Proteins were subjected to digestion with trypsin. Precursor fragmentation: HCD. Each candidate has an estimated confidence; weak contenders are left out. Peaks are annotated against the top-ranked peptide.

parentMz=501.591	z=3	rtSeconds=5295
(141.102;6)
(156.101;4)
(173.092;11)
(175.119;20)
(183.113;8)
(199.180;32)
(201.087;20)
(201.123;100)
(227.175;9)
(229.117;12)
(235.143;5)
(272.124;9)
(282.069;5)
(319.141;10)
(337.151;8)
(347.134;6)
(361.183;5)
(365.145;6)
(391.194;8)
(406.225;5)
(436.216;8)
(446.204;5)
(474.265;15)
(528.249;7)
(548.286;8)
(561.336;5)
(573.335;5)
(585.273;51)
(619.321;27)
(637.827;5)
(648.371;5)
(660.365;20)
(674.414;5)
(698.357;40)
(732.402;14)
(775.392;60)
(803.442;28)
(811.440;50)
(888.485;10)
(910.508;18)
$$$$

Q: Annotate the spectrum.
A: 175.12 (y1 +R); 391.19 (y3 +SE); 528.25 (y4 +H); 585.27 (y5 +G); 698.36 (y6 +I); 811.44 (y7 +L); 406.23 (y7++); 910.51 (y8 +V); 637.83 (y12++); 229.12 (b2 +DL); 201.12 (a2); 365.15 (int. GGSY)

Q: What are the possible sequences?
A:
* DLGGSYVLIGHSER, 99%
Probable co-eluting peptide: LLDSVIADR, charge 2, m/z 501.28; its peaks: 227.18 (b2); 361.18 (y3); 474.27 (y4); 573.34 (y5); 660.37 (y6); 775.39 (y7)